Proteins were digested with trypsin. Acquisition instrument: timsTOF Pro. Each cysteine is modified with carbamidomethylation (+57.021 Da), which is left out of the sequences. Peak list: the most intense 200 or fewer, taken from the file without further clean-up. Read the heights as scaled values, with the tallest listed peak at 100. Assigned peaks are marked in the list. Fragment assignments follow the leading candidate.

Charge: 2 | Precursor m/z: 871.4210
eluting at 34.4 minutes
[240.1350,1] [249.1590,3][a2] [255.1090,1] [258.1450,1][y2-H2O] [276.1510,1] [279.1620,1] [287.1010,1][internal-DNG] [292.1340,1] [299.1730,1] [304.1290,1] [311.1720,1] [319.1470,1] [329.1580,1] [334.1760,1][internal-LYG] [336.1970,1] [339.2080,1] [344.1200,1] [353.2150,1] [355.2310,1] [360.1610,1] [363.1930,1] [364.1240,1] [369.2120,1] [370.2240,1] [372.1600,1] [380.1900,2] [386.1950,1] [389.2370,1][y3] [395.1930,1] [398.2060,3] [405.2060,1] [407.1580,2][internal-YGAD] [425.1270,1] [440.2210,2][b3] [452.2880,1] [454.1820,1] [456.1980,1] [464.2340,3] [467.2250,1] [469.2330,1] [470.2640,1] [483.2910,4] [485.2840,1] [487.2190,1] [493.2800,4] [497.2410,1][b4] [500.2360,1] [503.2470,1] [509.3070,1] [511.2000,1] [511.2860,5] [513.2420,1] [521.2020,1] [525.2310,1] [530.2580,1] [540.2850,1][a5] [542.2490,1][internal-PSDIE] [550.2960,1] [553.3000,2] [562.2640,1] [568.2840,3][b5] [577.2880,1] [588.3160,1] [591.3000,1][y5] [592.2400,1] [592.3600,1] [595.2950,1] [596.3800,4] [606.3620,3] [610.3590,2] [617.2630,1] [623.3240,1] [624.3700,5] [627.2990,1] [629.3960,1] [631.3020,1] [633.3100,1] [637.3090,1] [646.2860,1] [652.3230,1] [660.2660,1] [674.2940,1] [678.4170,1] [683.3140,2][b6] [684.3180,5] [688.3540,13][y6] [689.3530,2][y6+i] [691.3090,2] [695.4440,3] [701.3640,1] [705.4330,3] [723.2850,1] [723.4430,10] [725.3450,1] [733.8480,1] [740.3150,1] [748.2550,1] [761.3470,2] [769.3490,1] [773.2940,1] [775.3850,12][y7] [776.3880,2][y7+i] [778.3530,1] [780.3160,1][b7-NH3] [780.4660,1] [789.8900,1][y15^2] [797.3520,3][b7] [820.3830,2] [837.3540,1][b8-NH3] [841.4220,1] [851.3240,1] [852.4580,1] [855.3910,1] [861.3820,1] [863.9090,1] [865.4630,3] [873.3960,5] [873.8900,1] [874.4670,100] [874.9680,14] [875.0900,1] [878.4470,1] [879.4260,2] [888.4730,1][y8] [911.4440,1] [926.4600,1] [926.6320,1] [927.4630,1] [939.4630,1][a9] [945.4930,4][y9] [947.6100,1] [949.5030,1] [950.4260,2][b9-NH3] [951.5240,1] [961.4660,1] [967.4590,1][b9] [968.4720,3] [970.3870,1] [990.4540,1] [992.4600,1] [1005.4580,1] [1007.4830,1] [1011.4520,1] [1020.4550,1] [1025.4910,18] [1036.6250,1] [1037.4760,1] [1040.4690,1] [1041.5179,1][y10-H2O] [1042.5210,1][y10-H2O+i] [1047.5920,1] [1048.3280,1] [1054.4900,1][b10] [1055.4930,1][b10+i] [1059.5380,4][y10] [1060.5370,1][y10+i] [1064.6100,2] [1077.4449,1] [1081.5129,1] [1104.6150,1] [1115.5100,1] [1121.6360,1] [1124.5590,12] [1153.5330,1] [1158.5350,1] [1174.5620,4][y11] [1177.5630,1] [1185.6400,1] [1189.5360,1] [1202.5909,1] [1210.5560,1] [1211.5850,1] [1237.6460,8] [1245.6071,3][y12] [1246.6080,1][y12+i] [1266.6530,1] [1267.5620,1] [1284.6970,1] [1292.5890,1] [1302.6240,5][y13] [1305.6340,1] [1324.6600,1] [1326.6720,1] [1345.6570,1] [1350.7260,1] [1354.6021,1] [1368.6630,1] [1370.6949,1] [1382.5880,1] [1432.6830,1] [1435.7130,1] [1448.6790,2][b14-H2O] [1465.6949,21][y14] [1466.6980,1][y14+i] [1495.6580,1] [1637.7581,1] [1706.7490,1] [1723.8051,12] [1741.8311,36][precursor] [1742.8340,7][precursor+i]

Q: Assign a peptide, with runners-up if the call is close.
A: YLYGADNGLSPSDIEK [99%]

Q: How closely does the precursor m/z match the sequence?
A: Expected m/z 871.4176; deviation +3.9 ppm.

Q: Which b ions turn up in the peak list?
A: b3, b4, b5, b6, b7, b9 and b10.